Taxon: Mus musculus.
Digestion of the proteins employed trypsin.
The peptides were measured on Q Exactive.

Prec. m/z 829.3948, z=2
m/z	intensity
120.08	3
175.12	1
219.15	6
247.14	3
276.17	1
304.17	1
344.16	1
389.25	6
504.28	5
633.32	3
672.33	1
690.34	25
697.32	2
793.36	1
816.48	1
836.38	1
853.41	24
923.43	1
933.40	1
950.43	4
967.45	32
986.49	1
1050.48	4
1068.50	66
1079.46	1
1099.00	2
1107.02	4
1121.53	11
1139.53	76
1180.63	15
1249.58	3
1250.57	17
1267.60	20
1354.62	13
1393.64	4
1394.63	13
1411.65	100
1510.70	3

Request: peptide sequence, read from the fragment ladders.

Taking the precursor at m/z 829.3948 with its charge of 2+, we get a neutral mass of 1656.775 Da.

y ions, from the C-terminus, starting at water plus a proton (19.018):
y1 175.12: +156.10 = R
y2 276.17: +101.05 = T
y3 389.25: +113.08 = L/I
y4 504.28: +115.03 = D
y5 633.32: +129.04 = E
y6 690.34: +57.02 = G
y7 853.41: +163.07 = Y
y8 967.45: +114.04 = N
y9 1068.50: +101.05 = T
y10 1139.53: +71.03 = A
y11 1267.60: +128.07 = Q
y12 1354.62: +87.02 = S
y13 1411.65: +57.03 = G
y14 1510.70: +99.05 = V
How far from the last y ion to MH+? 147.08 = F

b series, read from the N-terminus, beginning at a proton (1.007):
b2 247.14: +246.13 = perhaps F + V (order unknown)
b3 304.17: +57.03 = G

Match: FVGSQATNYGEDLTR, calculated mass 1656.774 Da. The mass differences alone cannot distinguish L from I.

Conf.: 99%
Assigned peaks: F immonium = 120.08, y(1)+ = 175.12, a(2)+ = 219.15, b(2)+ = 247.14, y(2)+ = 276.17, b(3)+ = 304.17, internal GSQA = 344.16, y(3)+ = 389.25, y(4)+ = 504.28, y(5)+ = 633.32, y(6)-H2O+ = 672.33, y(6)+ = 690.34, y(13)-H2O++ = 697.32, y(7)-NH3+ = 836.38, y(7)+ = 853.41, y(8)+ = 967.45, y(9)-H2O+ = 1050.48, y(9)+ = 1068.50, y(10)-H2O+ = 1121.53, y(10)+ = 1139.53, y(11)-H2O+ = 1249.58, y(11)-NH3+ = 1250.57, y(11)+ = 1267.60, y(12)+ = 1354.62, y(13)-H2O+ = 1393.64, y(13)+ = 1411.65, y(14)+ = 1510.70